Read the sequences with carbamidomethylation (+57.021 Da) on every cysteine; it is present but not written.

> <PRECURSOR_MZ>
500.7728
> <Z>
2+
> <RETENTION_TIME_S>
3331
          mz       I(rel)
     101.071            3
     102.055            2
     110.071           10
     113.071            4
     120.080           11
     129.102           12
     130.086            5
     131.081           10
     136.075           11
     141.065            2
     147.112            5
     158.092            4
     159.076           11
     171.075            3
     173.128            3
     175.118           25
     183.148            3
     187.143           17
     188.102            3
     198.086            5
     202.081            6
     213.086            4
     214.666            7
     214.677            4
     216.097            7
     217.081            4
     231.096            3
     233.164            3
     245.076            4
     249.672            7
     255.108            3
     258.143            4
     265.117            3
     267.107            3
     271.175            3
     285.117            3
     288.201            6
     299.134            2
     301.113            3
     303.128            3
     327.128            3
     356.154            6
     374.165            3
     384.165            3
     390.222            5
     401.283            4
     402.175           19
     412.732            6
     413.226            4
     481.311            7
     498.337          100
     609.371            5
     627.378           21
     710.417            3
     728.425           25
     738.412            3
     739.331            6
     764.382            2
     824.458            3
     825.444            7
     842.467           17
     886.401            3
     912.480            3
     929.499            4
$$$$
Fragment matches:
102.055  imm(E)
131.081  a2
141.065  b2-H2O
158.092  y1-NH3
159.076  b2
175.118  y1
188.102  internal NT-CO
198.086  internal NT-H2O
202.081  internal SN
213.086  internal TE-H2O
216.097  internal NT
231.096  internal TE
249.672  y4^2
255.108  b3-H2O
271.175  y2-NH3
285.117  internal SNT-H2O
288.201  y2
303.128  internal SNT
356.154  b4-H2O
374.165  b4
401.283  y3
412.732  y7-H2O^2
413.226  y7-NH3^2
481.311  y4-NH3
498.337  y4
609.371  y5-H2O
627.378  y5
710.417  y6-H2O
728.425  y6
824.458  y7-H2O
825.444  y7-NH3
842.467  y7
912.480  y8-NH3
929.499  y8
Best candidate: ASNTEPLLR
Chance of being right: 99%
Formula: C42H73N13O15
Monoisotopic mass: 999.5349 Da
Mass error: -3.9 ppm
Share of listed intensity explained: 66%
Cleavages seen: 8 of 8
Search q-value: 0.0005
Stretches of unproven order: none

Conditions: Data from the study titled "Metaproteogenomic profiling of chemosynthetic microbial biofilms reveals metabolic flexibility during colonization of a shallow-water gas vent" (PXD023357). Conditions of this sample: organism: microbial mat metagenome (Epsilon- and Gammaproteobacteria); material: filamentous microbial biofilm; setting: shallow-water marine gas vent, about 3 m depth; extract: total protein, Laemmli buffer and urea, in-gel trypsin digest; method: label-free nanoLC-MS/MS, C18, Q Exactive HF, data-dependent acquisition. The proteins had been digested by trypsin.